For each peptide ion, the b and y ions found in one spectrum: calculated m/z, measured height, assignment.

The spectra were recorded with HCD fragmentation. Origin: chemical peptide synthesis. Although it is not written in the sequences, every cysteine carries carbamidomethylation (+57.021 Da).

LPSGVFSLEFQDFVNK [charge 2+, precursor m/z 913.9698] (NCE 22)
261.156 430 y2
454.266 370 b5
507.293 170 y4
601.334 220 b6
688.366 160 b7
801.451 140 b8
857.428 999 y15 2+
897.446 200 y7
930.493 250 b9
1026.489 340 y8
1139.573 310 y9
1205.620 110 b11
1226.605 410 y10
1320.647 150 b12
1373.674 719 y11
1467.715 130 b13
1529.763 170 y13
1566.784 180 b14
1616.796 180 y14

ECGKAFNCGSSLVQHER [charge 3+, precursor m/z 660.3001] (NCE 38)
175.119 739 y1
221.114 50 y3 2+
290.081 100 b2
304.162 360 y2
334.677 80 y5 2+
441.220 460 y3
475.197 80 b4
478.251 40 y8 2+
569.279 889 y4
668.347 999 y5
693.302 60 b6
781.432 400 y6
807.345 60 b7
868.464 509 y7
955.496 340 y8
1012.517 539 y9
1172.548 190 y10
1286.591 100 y11

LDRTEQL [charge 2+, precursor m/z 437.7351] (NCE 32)
132.102 420 y1
229.118 60 b2
260.160 20 y2
308.158 150 b5 2+
372.188 70 b6 2+
385.219 150 b3
486.267 120 b4
615.310 999 b5
646.352 110 y5
743.368 619 b6
761.379 310 y6

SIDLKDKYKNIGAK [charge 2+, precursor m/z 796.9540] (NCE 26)
147.113 130 y1
201.123 120 b2
218.150 90 y2
275.171 370 y3
316.150 669 b3
388.255 150 y4
429.234 160 b4
502.298 210 y5
557.329 80 b5
582.840 200 y10 2+
630.393 210 y6
639.382 999 y11 2+
659.872 120 b11 2+
672.356 320 b6
688.383 160 b12 2+
696.896 669 y12 2+
723.901 819 b13 2+
793.457 280 y7
800.451 180 b7
921.552 340 y8
963.515 140 b8
1036.579 589 y9
1091.609 120 b9
1164.674 320 y10
1318.737 200 b11
1392.785 70 y12

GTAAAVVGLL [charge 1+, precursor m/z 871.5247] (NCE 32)
230.114 75 b3
301.151 215 b4
372.188 999 b5
471.256 935 b6
570.325 226 b7
627.346 204 b8

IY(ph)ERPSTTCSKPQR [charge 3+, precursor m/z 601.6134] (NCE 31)
175.119 150 y1
200.619 40 y3 2+
264.666 40 y4 2+
303.178 10 y2
308.182 70 y5 2+
321.636 30 b4 2+
357.121 210 b2
388.198 200 y6 2+
400.230 999 y3
413.678 30 b6 2+
438.721 110 y7 2+
464.202 100 b7 2+
486.164 60 b3
489.245 50 y8 2+
514.726 90 b8 2+
528.325 170 y4
581.288 220 y10 2+
594.741 40 b9 2+
615.357 450 y5
642.265 150 b4
659.338 160 y11 2+
702.305 70 b11 2+
723.860 490 y12 2+
775.388 320 y6
814.861 10 b13 2+
826.349 30 b6
845.374 869 y13 2+
876.436 110 y7
927.397 40 b7
977.483 10 y8
1028.445 30 b8
1161.568 30 y10
1188.475 30 b9
1275.508 30 b10

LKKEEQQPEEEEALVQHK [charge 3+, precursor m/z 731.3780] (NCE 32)
147.113 428 y1
242.186 571 b2
284.172 714 y2
412.230 428 y3
442.745 143 b7 2+
499.324 143 b4
511.299 714 y4
541.777 143 y9 2+
555.793 285 b9 2+
620.314 285 b10 2+
624.383 714 y5
628.366 143 b5
654.825 856 y11 2+
684.836 285 b11 2+
695.420 714 y6
749.357 285 b12 2+
756.425 143 b6
824.462 571 y7
884.484 999 b7
953.505 714 y8
975.974 714 y16 2+
1082.548 714 y9
1211.590 285 y10
1308.643 714 y11

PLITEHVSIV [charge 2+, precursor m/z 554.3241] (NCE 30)
118.086 110 y1
211.144 789 b2
231.170 140 y2
318.202 20 y3
324.228 110 b3
346.192 420 b6 2+
395.727 300 b7 2+
439.243 999 b8 2+
495.785 120 b9 2+
554.330 769 y5
683.372 30 y6
691.377 380 b6
784.420 280 y7
790.446 250 b7
877.478 320 b8
897.504 679 y8
990.562 60 b9
1010.588 240 y9

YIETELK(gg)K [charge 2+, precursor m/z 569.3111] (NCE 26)
147.113 40 y1
277.155 420 b2
389.251 70 y2
406.197 90 b3
431.237 30 y6 2+
487.779 60 y7 2+
502.335 90 y3
507.245 20 b4
631.377 90 y4
636.288 20 b5
732.425 320 y5
861.468 999 y6
974.552 70 y7
991.509 20 b7

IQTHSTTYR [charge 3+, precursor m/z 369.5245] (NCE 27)
175.119 289 y1
338.182 131 y2
382.688 579 y6 2+
433.212 368 y7 2+
439.230 197 y3
497.241 171 y8 2+
540.278 394 y4
627.310 999 y5
764.369 381 y6

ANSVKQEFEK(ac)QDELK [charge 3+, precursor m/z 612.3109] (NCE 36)
147.113 519 y1
186.087 719 b2
260.197 529 y2
273.119 200 b3
389.239 260 y3
401.719 120 y6 2+
504.266 609 y4
628.341 150 b6
632.325 579 y5
732.372 360 y11 2+
757.384 410 b7
802.430 999 y6
825.423 60 y13 2+
931.473 559 y7
1033.495 130 b9
1078.542 360 y8
1207.584 350 y9
1335.643 180 y10

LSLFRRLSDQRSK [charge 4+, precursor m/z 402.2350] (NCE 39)
147.113 412 y1
201.123 387 b2
234.145 150 y2
259.656 250 y4 2+
296.192 37 b7 3+
360.685 25 y6 2+
387.243 100 b6 2+
406.231 25 b10 3+
431.578 50 y10 3+
443.785 37 b7 2+
458.265 50 b11 3+
461.276 25 b4
469.272 100 y11 3+
487.276 75 b12 3+
495.278 62 y8 2+
498.283 999 y12 3+
518.305 724 y4
544.814 425 b9 2+
608.844 75 b10 2+
633.331 62 y5
686.894 50 b11 2+
720.363 125 y6
833.448 50 y7

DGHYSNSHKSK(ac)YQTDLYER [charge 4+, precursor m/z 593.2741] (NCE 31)
175.119 210 y1
234.116 20 y3 2+
290.658 40 y4 2+
304.162 210 y2
310.115 370 b3
398.695 20 y6 2+
428.530 50 b11 3+
449.676 40 b8 2+
467.225 999 y3
473.178 120 b4
482.885 190 b12 3+
513.723 80 b9 2+
525.571 180 b13 3+
537.271 10 y12 3+
544.256 110 y8 2+
557.239 40 b10 2+
559.253 80 b14 3+
560.210 30 b5
580.309 949 y4
597.596 190 b15 3+
642.292 220 b11 2+
674.253 50 b6
687.661 20 y16 3+
695.336 979 y5
723.823 280 b12 2+
733.347 40 y17 3+
736.873 20 y11 2+
752.354 40 y18 3+
761.285 70 b7
787.853 170 b13 2+
796.384 939 y6
805.402 40 y12 2+
838.377 20 b14 2+
895.890 130 b15 2+
898.344 40 b8
924.442 130 y7
1026.439 20 b9